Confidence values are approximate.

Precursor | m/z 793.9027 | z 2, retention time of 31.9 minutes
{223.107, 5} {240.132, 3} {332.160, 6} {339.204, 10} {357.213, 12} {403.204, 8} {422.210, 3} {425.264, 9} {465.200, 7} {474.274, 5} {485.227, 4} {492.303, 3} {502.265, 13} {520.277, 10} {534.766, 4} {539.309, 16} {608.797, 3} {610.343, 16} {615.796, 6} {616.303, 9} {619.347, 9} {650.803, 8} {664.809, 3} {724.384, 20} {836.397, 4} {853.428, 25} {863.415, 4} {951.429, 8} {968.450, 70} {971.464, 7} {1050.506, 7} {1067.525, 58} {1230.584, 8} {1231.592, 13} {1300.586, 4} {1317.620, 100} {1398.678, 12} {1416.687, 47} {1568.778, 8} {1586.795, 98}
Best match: AVVSYVDENANHIR - almost certain
PTMs: none
Monoisotopic mass: 1585.7849 Da
Mass error: +3.8 ppm
Cleavages seen: 10 of 13
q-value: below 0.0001
Residues whose order the peaks leave open: A1-V2, H12-R14
What each peak is:
b4-H2O+: 339.20
b4+: 357.21
y3+: 425.26
internal SYVD: 465.20
b5-H2O+: 502.27
b5+: 520.28
y4+: 539.31
y5+: 610.34
y10++: 615.80
y10++ iso1: 616.30
b6+: 619.35
y11-NH3++: 650.80
y6+: 724.38
y7-NH3+: 836.40
y7+: 853.43
b8+: 863.42
y8-NH3+: 951.43
y8+: 968.45
y9-NH3+: 1050.51
y9+: 1067.53
y10+: 1230.58
y11-NH3+: 1300.59
y11+: 1317.62
y12-H2O+: 1398.68
y12+: 1416.69
precursor+: 1586.80

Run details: Derived from Adineta vaga. Sample details: material: whole animal soluble protein extract. Protease: trypsin. The instrument in this experiment was timsTOF Pro.